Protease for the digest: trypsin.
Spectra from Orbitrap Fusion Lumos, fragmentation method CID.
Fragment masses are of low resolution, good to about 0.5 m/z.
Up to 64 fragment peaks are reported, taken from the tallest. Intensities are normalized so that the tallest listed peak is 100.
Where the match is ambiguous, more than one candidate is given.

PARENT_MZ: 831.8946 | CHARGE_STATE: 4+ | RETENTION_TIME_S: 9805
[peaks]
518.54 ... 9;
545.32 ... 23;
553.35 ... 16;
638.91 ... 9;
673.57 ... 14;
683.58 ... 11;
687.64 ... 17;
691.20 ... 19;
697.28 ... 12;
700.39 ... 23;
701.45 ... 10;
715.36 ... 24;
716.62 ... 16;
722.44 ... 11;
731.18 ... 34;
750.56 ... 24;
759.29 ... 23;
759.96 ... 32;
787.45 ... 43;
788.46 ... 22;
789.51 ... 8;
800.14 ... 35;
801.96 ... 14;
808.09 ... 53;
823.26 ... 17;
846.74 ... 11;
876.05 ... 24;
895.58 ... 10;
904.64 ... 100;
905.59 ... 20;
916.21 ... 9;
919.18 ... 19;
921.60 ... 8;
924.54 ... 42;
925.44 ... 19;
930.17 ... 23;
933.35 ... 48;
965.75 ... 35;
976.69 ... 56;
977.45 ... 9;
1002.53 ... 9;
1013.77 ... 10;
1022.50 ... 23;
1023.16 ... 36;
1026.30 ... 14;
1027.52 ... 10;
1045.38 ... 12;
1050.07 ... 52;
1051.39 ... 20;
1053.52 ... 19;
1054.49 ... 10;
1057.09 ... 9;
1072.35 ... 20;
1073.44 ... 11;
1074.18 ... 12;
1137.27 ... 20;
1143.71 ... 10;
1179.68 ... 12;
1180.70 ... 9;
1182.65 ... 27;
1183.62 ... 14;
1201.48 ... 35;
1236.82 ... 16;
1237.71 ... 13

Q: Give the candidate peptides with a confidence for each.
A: [+229.1629]-DSLPFDFQGHSGPPFANVEEHSFSYGAR, very strong

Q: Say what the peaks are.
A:
  545.32 b3
  553.35 y5
  687.64 b10^2+
  700.39 y6
  701.45 y6 isotope
  731.18 b11^2+
  787.45 y7
  788.46 y7 isotope
  904.64 y16^2+ or b6
  924.54 y8
  925.44 y8 isotope
  930.17 b15^2+
  933.35 y17^2+
  965.75 b16^2+
  976.69 y18^2+
  1022.50 b17^2+
  1053.52 y9
  1054.49 y9 isotope
  1072.35 b18^2+
  1179.68 b8
  1180.70 b8 isotope
  1182.65 y10
  1183.62 y10 isotope
  1201.48 b20^2+

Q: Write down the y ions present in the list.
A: y5, y6, y7, y8, y9, y10, y17 and y18.